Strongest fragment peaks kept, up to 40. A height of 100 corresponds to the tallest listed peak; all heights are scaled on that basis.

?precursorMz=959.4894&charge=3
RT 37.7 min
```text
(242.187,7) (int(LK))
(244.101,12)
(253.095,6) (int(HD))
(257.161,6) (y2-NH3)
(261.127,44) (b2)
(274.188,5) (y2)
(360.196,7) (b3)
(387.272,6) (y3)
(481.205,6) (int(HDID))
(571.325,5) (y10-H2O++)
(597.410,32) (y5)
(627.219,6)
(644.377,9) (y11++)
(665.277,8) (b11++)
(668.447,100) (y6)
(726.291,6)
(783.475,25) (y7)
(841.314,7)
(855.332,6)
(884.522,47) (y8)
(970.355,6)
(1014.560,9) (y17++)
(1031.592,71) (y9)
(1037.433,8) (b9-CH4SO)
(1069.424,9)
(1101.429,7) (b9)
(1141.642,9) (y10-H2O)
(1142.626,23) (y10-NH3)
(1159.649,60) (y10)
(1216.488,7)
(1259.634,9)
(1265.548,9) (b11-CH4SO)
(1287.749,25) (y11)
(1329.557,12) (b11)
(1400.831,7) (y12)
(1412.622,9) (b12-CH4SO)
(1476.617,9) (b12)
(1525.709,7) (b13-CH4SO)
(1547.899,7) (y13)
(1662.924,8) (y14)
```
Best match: IM(ox)VDENMHDIDFLKQFTDAPILVR
Estimated probability: 0.99
Alternative assignments: none
Calculated mass: 2875.4248 Da
Mass error: +7.5 ppm
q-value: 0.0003
From protein: Putative Nitrite oxidoreductase, alpha subunit (NITMOv2_4538, A0A0K2GJY5)
Position in protein: 366-389
Organism: Nitrospira moscoviensis
Observed mass: 2875.446 Da
Order taken from the database: I1-M2, D4-M7, H8-D9, P20-I21, V23-R24

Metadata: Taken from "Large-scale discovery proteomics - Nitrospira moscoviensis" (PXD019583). The sample is from Nitrospira moscoviensis. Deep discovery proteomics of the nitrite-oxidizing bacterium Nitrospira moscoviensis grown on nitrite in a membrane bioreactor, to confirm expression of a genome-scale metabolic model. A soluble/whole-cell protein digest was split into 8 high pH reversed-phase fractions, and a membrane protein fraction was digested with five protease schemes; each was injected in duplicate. Protein digestion was performed with trypsin. Mass spectrometer: Q Exactive.